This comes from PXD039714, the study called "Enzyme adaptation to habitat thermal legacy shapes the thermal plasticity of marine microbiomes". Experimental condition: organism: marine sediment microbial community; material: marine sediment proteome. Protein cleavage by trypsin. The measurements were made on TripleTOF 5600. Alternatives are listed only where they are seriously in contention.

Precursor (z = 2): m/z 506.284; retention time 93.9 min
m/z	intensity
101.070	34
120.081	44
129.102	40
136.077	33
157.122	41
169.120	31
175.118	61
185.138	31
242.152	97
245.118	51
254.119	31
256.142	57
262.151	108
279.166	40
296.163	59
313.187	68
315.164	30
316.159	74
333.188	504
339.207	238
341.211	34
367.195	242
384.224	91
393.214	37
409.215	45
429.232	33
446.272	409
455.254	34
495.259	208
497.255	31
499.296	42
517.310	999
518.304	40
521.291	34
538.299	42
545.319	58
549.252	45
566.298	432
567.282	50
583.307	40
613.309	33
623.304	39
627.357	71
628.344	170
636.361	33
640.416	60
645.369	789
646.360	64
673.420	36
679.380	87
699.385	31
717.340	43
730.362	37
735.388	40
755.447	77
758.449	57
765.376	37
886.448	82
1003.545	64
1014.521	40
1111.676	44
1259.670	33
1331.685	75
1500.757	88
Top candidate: [Gln->pyro-Glu]-QAALQAIASR, probability 0.99
Mods: cyclisation to pyroglutamate on the N-terminus
Measured neutral mass: 1010.553 Da
Stretches of unproven order: Q1-A3
Assigned peaks: [(175.118, "y1"), (262.151, "y2"), (333.188, "y3"), (446.272, "y4"), (517.310, "y5"), (645.369, "y6"), (758.449, "y7"), (367.195, "b4"), (495.259, "b5"), (566.298, "b6"), (679.380, "b7"), (316.159, "y3-NH3"), (499.296, "y5-H2O"), (627.357, "y6-H2O"), (628.344, "y6-NH3"), (538.299, "a6"), (242.152, "int(LQ)"), (313.187, "int(ALQ)"), (384.224, "int(AALQ)"), (101.070, "Imm-Q")]